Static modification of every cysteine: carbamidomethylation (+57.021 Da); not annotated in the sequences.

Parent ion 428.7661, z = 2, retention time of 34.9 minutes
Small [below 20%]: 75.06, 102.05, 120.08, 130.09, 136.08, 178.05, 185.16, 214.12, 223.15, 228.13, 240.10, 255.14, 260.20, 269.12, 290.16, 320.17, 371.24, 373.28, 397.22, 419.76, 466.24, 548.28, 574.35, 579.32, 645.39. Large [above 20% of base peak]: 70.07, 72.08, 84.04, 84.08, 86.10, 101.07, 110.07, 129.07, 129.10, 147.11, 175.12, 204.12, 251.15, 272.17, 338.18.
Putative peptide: QQVQLLK
Reliability: leaning
Not ruled out: QQLNLLK (doubtful)
Observed mass: 855.518 Da
Fragment matches (top candidate): immonium V 72.08, immonium Q-NH3 84.04, immonium K-NH3 84.08, immonium L/I 86.10, a1 101.07, y1-H2O 129.10, y1-NH3 130.09, y1 147.11, b2-NH3 240.10, y2 260.20, b3-H2O 338.18, y3 373.28, prec-H2O(2+) 419.76, b4-H2O 466.24, b5-H2O 579.32

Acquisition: Species of origin: Sparus aurata. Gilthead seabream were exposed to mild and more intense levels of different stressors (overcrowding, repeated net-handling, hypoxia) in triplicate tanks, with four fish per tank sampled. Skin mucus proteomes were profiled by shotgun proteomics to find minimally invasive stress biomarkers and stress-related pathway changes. Experimental condition: material: skin mucus; treatment: hypoxia. Proteolysis was carried out with trypsin. Tandem mass spectra were obtained on Q Exactive.